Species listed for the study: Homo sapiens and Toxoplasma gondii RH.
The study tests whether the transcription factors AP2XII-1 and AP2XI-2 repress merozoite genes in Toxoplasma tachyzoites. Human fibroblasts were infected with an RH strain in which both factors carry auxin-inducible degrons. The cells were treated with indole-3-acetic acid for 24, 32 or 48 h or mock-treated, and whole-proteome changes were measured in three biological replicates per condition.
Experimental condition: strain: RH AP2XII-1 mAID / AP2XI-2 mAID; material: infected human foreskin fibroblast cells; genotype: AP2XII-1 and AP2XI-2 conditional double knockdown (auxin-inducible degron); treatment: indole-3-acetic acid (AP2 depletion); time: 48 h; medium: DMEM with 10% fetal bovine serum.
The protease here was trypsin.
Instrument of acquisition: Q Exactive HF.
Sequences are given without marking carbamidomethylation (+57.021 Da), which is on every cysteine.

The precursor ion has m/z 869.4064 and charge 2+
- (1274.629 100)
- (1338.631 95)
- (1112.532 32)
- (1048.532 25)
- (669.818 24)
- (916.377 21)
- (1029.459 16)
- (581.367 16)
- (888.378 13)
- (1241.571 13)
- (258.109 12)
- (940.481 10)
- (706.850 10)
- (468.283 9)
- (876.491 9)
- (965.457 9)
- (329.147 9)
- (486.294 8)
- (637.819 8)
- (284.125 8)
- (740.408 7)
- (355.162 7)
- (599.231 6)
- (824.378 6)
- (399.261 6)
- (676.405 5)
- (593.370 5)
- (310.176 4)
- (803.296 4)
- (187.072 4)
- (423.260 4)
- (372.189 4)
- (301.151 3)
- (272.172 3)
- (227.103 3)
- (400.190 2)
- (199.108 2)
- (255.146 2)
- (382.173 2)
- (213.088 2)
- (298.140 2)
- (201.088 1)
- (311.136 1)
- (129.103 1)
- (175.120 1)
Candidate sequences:
#1 GEAAAPEGDAEM(ox)GIIYK | 0.99
Modifications: oxidation on M12
Molecular formula: C74H116N18O28S
Precursor mass error: +3.2 ppm
Bond coverage: 11 of 16
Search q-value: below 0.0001
From protein: H(+)-transporting two-sector ATPase (BN1205_077490, B6KAW0)
Position in protein: 5-21
Peak assignments: y1-H2O at 129.10; b2 at 187.07; int PE-CO at 199.11; int EA at 201.09; int PE at 227.10; b3 at 258.11; int PEG at 284.13; int APE at 298.14; a4 at 301.15; y2 at 310.18; b4-H2O at 311.14; b4 at 329.15; int APEG at 355.16; a5 at 372.19; b5-H2O at 382.17; b5 at 400.19; y3 at 423.26; y5 at 593.37; int PEGDAE at 599.23; y12-CH4SO(2+) at 637.82; y12(2+) at 669.82; y6-CH4SO at 676.41; y6 at 740.41; y8 at 940.48; y10-CH4SO at 1048.53; y10 at 1112.53; y11 at 1241.57; y12-CH4SO at 1274.63; y12 at 1338.63